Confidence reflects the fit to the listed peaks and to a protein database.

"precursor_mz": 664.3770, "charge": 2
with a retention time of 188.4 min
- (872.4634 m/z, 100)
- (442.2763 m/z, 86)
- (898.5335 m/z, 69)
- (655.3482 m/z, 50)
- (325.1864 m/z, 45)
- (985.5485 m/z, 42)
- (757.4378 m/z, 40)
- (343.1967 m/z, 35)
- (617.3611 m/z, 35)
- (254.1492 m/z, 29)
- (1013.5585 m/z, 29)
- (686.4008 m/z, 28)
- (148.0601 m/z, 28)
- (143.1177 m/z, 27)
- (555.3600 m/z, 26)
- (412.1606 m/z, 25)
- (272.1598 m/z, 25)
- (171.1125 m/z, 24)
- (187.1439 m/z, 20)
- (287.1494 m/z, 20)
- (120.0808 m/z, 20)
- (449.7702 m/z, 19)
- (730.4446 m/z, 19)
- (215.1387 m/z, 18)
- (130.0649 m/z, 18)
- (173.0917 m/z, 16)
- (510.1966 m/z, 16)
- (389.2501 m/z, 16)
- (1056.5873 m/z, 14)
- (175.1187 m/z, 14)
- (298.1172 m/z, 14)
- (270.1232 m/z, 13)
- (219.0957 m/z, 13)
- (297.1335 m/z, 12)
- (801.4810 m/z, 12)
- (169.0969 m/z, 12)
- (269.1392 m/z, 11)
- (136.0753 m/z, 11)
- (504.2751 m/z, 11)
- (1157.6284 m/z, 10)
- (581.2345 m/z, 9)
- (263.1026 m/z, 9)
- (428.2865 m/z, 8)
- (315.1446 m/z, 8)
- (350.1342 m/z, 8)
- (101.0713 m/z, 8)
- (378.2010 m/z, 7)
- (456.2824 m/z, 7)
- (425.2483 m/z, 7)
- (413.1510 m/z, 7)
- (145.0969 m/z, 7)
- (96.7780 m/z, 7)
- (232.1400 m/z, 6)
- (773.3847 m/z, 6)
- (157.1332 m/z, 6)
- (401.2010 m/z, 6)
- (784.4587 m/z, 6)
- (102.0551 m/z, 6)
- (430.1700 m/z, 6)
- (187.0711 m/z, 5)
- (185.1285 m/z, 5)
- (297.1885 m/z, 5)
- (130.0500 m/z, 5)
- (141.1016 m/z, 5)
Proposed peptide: GITAIDAMIPIGR 0.99
Mods: none
Formula: C58H102N16O17S
Calculated monoisotopic mass: 1326.7330 Da
Share of listed intensity explained: 54%
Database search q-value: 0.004
Termini: one end was not made by the enzyme
Residues the ladder does not order: G1-I2, P10-I11
What each peak is:
- (872.4634 m/z, 100) y8+
- (442.2763 m/z, 86) y4+
- (898.5335 m/z, 69) n/a
- (655.3482 m/z, 50) n/a
- (325.1864 m/z, 45) b4-H2O+
- (985.5485 m/z, 42) y9+
- (757.4378 m/z, 40) y7+
- (343.1967 m/z, 35) b4+
- (617.3611 m/z, 35) n/a
- (254.1492 m/z, 29) b3-H2O+
- (1013.5585 m/z, 29) n/a
- (686.4008 m/z, 28) y6+
- (148.0601 m/z, 28) n/a
- (143.1177 m/z, 27) a2+
- (555.3600 m/z, 26) y5+
- (412.1606 m/z, 25) n/a
- (272.1598 m/z, 25) b3+
- (171.1125 m/z, 24) b2+
- (187.1439 m/z, 20) internal IT-CO
- (287.1494 m/z, 20) n/a
- (120.0808 m/z, 20) n/a
- (449.7702 m/z, 19) n/a
- (730.4446 m/z, 19) n/a
- (215.1387 m/z, 18) internal IT
- (130.0649 m/z, 18) n/a
- (173.0917 m/z, 16) internal TA
- (510.1966 m/z, 16) n/a
- (389.2501 m/z, 16) n/a
- (1056.5873 m/z, 14) y10+
- (175.1187 m/z, 14) y1+
- (298.1172 m/z, 14) n/a
- (270.1232 m/z, 13) n/a
- (219.0957 m/z, 13) n/a
- (297.1335 m/z, 12) n/a
- (801.4810 m/z, 12) n/a
- (169.0969 m/z, 12) n/a
- (269.1392 m/z, 11) n/a
- (136.0753 m/z, 11) n/a
- (504.2751 m/z, 11) n/a
- (1157.6284 m/z, 10) y11+
- (581.2345 m/z, 9) n/a
- (263.1026 m/z, 9) n/a
- (428.2865 m/z, 8) a5+
- (315.1446 m/z, 8) n/a
- (350.1342 m/z, 8) n/a
- (101.0713 m/z, 8) n/a
- (378.2010 m/z, 7) n/a
- (456.2824 m/z, 7) b5+
- (425.2483 m/z, 7) y4-NH3+
- (413.1510 m/z, 7) n/a
- (145.0969 m/z, 7) internal TA-CO
- (96.7780 m/z, 7) n/a
- (232.1400 m/z, 6) y2+
- (773.3847 m/z, 6) b8+
- (157.1332 m/z, 6) internal AI-CO
- (401.2010 m/z, 6) internal TAID
- (784.4587 m/z, 6) n/a
- (102.0551 m/z, 6) n/a
- (430.1700 m/z, 6) n/a
- (187.0711 m/z, 5) internal DA
- (185.1285 m/z, 5) internal AI
- (297.1885 m/z, 5) n/a
- (130.0500 m/z, 5) n/a
- (141.1016 m/z, 5) n/a

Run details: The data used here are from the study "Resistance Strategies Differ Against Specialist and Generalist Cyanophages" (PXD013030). The protease here was trypsin. Spectra were recorded on Q Exactive using HCD fragmentation.